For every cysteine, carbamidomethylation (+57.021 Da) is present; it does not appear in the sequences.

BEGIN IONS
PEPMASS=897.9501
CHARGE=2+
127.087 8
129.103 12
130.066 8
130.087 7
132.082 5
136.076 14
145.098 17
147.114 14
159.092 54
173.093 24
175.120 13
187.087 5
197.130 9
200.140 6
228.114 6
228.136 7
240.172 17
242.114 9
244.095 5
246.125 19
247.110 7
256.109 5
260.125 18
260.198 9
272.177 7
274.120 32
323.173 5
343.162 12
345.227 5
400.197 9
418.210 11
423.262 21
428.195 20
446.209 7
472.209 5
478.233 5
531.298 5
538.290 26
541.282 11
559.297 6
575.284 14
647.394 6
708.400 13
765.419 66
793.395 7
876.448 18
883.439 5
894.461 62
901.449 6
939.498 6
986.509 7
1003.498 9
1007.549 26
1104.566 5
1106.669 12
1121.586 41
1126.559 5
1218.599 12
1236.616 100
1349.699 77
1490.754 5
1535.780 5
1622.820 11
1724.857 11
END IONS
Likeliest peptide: TASWLDNLEGGIDYLK (very high, 99%)
PTMs: none; Chemical formula: C81H123N19O27; Bonds covered: 13 of 15; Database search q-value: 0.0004; Observed mass: 1793.886 Da
Labelled peaks: y1-18 = 129.103; y1-17 = 130.087; immonium Y = 136.076; a2 = 145.098; y1 = 147.114; immonium W = 159.092; b2 = 173.093; int(NL-28) = 200.140; int(NL) = 228.136; b3-18 = 242.114; int(EGG) = 244.095; int(SW-28) = 246.125; int(SW-18) = 256.109; b3 = 260.125; y2 = 260.198; int(SW) = 274.120; int(LDN) = 343.162; a4 = 418.210; y3 = 423.262; b4-18 = 428.195; b4 = 446.209; int(DNLE) = 472.209; y4 = 538.290; b5-18 = 541.282; y6 = 708.400; y7 = 765.419; y8-18 = 876.448; b8-18 = 883.439; y8 = 894.461; b8 = 901.449; y9 = 1007.549; y10-17 = 1104.566; y10 = 1121.586; y11-18 = 1218.599; y11 = 1236.616; y12 = 1349.699; y13 = 1535.780; y14 = 1622.820

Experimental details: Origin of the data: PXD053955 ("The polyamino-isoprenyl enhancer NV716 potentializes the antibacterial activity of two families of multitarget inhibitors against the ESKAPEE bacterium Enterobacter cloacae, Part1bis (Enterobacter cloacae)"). Sample origin: Enterobacter cloacae. Sample conditions: strain: ATCC 23355; material: cell lysate; extract: streptavidin enrichment of click-labelled proteins. Proteins were digested with trypsin. Acquired on Q Exactive Plus. The peak lists were processed by MaxQuant, which moves fragments of known charge to their 1+ m/z.